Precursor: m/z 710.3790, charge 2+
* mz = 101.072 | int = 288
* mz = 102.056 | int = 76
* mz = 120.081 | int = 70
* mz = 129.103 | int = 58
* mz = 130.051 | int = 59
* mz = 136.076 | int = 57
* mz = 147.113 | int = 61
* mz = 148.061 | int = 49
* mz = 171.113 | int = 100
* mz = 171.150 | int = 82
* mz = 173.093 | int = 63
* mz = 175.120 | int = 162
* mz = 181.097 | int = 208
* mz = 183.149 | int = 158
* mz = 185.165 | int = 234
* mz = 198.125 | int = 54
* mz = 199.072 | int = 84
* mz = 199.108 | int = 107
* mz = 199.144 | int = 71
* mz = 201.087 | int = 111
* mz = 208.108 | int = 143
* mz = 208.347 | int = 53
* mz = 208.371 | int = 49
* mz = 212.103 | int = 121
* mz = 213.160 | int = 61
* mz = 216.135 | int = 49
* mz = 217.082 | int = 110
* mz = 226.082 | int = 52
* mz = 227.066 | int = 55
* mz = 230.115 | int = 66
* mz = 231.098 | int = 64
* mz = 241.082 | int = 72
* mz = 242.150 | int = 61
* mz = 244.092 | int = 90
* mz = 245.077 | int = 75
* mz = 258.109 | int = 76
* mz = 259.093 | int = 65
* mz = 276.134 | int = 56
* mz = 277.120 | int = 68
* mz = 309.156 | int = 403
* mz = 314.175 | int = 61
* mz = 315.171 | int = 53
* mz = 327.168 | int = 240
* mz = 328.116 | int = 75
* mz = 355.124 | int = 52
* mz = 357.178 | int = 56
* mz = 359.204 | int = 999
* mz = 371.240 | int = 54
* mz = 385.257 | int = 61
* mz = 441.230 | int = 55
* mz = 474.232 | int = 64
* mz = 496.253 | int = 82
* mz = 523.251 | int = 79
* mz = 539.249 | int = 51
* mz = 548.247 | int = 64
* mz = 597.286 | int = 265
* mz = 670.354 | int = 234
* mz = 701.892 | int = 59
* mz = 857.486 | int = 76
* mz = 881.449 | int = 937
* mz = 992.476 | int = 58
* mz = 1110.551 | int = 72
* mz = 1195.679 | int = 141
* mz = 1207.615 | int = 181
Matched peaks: 101.07 Imm-Q; 171.11 internal PT-CO; 175.12 y1; 181.10 internal PT-H2O; 185.17 a2; 199.11 internal PT; 212.10 internal PN; 213.16 b2; 230.12 internal TQ; 309.16 internal PNP; 327.17 y6-NH3++; 359.20 y3; 441.23 y8++; 474.23 y4; 496.25 y9-H2O++; 523.25 internal PNPVD; 670.35 y6; 881.45 y8; 992.48 y9-NH3; 1110.55 y10; 1207.62 y11
Candidate peptides: {"VLPTQPNPVDPSR": "near certain, 99%"}
PTMs: none
Formula: C62H102N18O20
Bond coverage: 7 of 12
Precursor neutral mass: 1418.743 Da
Order not fixed by the main ion series: V1-L2, T4-Q5, P6-N7, P8-V9, P11-S12

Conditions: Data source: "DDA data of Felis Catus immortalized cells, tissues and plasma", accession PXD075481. The sample originates from Felis catus. Sample conditions: material: brain tissue; health: healthy. Proteolysis was carried out with trypsin. MS/MS on Q Exactive HF, fragmentation by HCD.